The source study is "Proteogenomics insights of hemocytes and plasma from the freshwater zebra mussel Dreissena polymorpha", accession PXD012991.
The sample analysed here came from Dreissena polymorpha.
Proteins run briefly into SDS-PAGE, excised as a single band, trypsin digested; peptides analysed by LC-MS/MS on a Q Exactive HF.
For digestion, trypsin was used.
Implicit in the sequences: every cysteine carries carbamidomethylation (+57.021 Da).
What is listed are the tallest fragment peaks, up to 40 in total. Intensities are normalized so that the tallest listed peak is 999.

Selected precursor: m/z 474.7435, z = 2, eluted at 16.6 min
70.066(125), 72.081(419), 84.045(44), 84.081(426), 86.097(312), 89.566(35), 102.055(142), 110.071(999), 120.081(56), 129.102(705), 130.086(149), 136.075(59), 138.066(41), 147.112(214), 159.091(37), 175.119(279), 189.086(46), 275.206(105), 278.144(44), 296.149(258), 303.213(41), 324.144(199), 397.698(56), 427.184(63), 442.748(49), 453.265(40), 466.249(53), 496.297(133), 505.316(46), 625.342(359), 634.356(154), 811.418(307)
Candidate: HWEHAIR
Posterior probability: 0.98
PTMs: none; Calculated mass: 947.4726 Da; Mass error: -0.1 ppm; Share of listed intensity explained: 52%; Cleavages seen: 4 of 6; Neutral mass: 947.472 Da; Order taken from the database: H4-I6
Fragment assignments: 175.12 = y1, 496.30 = y4, 625.34 = y5, 811.42 = y6, 324.14 = b2, 397.70 = y6-NH3²⁺, 296.15 = a2, 84.05 = E-H2O immonium, 86.10 = L/I immonium, 102.06 = E immonium, 110.07 = H immonium, 159.09 = W immonium